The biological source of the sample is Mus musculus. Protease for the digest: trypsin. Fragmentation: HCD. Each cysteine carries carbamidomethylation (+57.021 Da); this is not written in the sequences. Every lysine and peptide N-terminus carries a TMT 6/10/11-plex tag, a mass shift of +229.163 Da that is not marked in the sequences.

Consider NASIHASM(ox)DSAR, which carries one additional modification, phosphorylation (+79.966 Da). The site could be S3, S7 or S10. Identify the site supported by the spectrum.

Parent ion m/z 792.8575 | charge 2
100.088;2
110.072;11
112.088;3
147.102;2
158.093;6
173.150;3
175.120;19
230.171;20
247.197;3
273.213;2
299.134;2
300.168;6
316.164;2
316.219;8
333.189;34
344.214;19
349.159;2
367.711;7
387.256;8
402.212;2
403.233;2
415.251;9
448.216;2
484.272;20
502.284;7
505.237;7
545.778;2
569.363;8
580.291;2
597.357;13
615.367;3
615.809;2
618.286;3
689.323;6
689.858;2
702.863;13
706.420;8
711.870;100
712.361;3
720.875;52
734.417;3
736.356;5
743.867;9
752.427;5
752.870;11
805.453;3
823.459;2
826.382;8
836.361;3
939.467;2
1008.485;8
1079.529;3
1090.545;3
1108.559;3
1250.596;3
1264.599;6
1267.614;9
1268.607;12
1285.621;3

Putting the modification on S7 matches y3+ at 333.189 and y4+ at 448.216; putting it on S10 does not. Looking at b3+ at 502.284, b4+ at 615.367 and b5+ at 752.427, the match is with S7, not with S3. It is on S7, making the peptide NASIHAS(ph)M(ox)DSAR.

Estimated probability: 0.95
Explained peaks: 175.120 = y1+, 333.189 = y3+, 448.216 = y4+, 344.214 = b1+, 415.251 = b2+, 502.284 = b3+, 615.367 = b4+, 752.427 = b5+, 823.459 = b6+, 158.093 = y1-NH3+, 316.164 = y3-NH3+, 484.272 = b3-H2O+, 597.357 = b4-H2O+, 734.417 = b5-H2O+, 805.453 = b6-H2O+, 403.233 = b6-H2O++, 316.219 = a1+, 387.256 = a2+, 743.867 = prec-H3PO4++, 110.072 = imm(H), 112.088 = imm(R-NH3), 230.171 = whole tag